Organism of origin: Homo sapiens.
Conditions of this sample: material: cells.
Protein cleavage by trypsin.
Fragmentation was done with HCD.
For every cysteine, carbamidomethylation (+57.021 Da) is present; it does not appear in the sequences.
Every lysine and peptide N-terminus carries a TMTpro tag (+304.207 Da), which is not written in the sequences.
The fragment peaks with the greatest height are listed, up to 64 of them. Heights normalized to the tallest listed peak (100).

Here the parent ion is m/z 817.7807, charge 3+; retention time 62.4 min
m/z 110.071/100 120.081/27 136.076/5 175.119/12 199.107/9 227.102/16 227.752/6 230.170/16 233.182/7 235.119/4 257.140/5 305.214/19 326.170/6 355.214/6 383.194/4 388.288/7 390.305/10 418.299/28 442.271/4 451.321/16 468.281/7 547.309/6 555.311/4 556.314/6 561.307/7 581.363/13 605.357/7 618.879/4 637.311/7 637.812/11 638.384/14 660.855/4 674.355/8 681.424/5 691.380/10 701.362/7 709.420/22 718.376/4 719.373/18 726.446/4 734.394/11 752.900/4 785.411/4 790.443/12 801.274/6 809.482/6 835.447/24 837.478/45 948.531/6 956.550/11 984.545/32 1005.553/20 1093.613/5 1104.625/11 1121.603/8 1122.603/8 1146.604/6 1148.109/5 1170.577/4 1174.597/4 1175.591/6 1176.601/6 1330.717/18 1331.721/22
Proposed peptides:
1) LYGAQFHPEVGLTEN[Ammonia-loss]GK (70%)
Ions assigned:
m/z 110.071: imm H
m/z 837.478: b5
m/z 984.545: b6
m/z 418.299: b1
m/z 120.081: imm F
m/z 835.447: y5
m/z 1331.721: y10 13C
m/z 709.420: b4
m/z 1005.553: y7
m/z 305.214: tag ion
m/z 1330.717: y10
m/z 451.321: y1
m/z 227.102: internal PE
m/z 638.384: b3
m/z 581.363: b2
m/z 1104.625: y8
m/z 734.394: y4
m/z 956.550: a6
m/z 390.305: a1
m/z 199.107: internal PE-28
m/z 1122.603: b7 13C
m/z 1121.603: b7
m/z 674.355: b9^2
m/z 605.357: y3
m/z 561.307: b7^2
m/z 326.170: internal PEV
m/z 948.531: y6
m/z 809.482: a5
m/z 1093.613: a7
m/z 681.424: a4
m/z 136.076: imm Y
m/z 383.194: internal PEVG
m/z 235.119: internal HP